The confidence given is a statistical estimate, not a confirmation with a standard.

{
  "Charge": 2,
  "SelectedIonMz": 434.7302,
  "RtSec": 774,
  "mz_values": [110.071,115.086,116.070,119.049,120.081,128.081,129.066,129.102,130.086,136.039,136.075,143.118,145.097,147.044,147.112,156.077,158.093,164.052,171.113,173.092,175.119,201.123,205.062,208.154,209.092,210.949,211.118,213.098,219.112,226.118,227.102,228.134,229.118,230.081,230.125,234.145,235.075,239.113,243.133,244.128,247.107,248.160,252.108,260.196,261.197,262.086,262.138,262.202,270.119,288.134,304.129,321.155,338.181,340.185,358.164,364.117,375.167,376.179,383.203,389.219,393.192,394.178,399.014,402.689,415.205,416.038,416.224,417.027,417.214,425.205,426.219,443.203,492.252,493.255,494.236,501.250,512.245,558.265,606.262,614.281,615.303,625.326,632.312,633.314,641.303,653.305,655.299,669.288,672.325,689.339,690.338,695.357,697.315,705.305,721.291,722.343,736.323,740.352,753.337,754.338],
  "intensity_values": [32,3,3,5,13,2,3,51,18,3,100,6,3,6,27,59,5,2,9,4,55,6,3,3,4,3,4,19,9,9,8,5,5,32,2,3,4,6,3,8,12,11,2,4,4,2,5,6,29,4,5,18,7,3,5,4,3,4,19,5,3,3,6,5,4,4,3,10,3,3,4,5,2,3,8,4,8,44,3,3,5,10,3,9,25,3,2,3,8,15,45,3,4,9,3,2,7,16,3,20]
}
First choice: KDLELGGH - confident, 99%
PTMs: none; Share of listed intensity explained: 24%; Observed mass: 867.446 Da; Stretches of unproven order: none
Peak labels: y1 (156.077), y2 (213.098), y3 (270.119), y4 (383.203), y5 (512.245), y6 (625.326), y7 (740.352), b2 (244.128), y3-18 (252.108), y5-18 (494.236), y7-18 (722.343), b2-18 (226.118), b2-17 (227.102), b3-17 (340.185), precursor-17(2+) (426.219), int(LGG) (228.134), immonium H (110.071)

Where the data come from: The enzyme used for digestion was trypsin. The fragmentation method was HCD, and the measurements were made on Q Exactive.